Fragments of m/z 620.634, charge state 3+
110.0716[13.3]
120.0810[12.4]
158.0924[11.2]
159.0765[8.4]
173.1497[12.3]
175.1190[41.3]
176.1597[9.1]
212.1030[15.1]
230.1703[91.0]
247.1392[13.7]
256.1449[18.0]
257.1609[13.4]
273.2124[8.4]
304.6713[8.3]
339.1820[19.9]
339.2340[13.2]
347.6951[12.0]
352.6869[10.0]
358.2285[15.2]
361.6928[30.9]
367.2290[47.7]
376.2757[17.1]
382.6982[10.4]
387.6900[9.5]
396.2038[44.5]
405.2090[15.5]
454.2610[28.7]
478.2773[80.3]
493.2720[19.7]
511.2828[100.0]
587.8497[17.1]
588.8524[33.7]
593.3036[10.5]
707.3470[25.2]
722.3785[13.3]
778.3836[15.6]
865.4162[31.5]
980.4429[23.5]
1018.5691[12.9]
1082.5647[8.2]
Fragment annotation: 175.1190 -> y1 +R, 478.2773 -> y4 +GFV, 593.3036 -> y5 +D, 707.3470 -> y6 +N, 778.3836 -> y7 +A, 865.4162 -> y8 +S, 980.4429 -> y9 +D, 367.2290 -> b1 +(+229.16)-H, 454.2610 -> b2 +S, 511.2828 -> b3 +G, 256.1449 -> b3 2+, 304.6713 -> b4 2+ +P, 722.3785 -> b5 +N, 361.6928 -> b5 2+, 405.2090 -> b6 2+ +S, 158.0924 -> y1-NH3, 257.1609 -> y2-NH3, 493.2720 -> b3-H2O, 247.1392 -> b3-H2O 2+, 352.6869 -> b5-H2O 2+, 396.2038 -> b6-H2O 2+, 339.2340 -> a1, 159.0765 -> int. SA, 212.1030 -> int. PN, 110.0716 -> imm. H, 120.0810 -> imm. F, 230.1703 -> tag ion
Best hit: (+229.16)-HSGPNSADSANDGFVR
Reliability: 0.99
Lower-ranked matches: none
Modified residues: a TMT 6/10/11-plex tag on the N-terminus
Molecular formula: C74[13C]4H119N24[15N]O28
Calculated mass: 1858.8761 Da
Bonds covered: 13 of 15
Taxon: Homo sapiens

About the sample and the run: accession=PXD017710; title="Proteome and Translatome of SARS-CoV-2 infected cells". The sample under study is from Homo sapiens. Experimental condition: run type: fraction series; material: cells; fraction: 3. Enzyme: trypsin. Instrument used: Q Exactive HF. Fragmentation used: HCD.